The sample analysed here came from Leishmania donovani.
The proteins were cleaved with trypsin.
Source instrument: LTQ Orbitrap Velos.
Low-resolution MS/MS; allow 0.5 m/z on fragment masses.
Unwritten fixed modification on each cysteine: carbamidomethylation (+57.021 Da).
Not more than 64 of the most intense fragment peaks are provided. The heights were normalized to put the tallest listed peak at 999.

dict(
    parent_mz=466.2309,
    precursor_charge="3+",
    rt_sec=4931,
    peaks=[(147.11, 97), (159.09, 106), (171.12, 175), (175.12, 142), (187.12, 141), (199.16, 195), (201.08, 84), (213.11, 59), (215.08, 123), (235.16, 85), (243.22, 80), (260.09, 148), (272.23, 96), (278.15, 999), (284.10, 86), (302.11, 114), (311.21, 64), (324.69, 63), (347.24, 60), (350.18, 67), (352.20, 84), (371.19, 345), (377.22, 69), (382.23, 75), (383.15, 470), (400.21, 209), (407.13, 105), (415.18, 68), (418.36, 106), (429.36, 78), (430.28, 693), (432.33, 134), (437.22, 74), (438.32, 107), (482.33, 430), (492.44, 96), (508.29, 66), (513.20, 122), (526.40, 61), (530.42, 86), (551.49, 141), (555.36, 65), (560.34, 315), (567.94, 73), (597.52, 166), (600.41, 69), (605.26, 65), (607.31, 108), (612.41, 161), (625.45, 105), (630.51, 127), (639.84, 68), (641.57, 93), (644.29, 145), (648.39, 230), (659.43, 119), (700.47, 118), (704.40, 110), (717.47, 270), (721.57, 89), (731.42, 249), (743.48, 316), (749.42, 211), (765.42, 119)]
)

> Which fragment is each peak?
m/z 147.11: y1
m/z 235.16: a2
m/z 278.15: y2
m/z 324.69: y6++
m/z 382.23: b3-H2O
m/z 400.21: b3
m/z 513.20: b4
m/z 551.49: b10-H2O++ or y5
m/z 560.34: b10++
m/z 567.94: y10++
m/z 612.41: b5
m/z 641.57: y11++
m/z 648.39: y6
m/z 731.42: b6-H2O
m/z 749.42: b6

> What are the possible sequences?
DFHLVHPSADMK, probability 0.99

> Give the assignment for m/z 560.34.
The signal at m/z 560.34 corresponds to b10++, namely the first 10 residues (DFHLVHPSAD), charge 2+.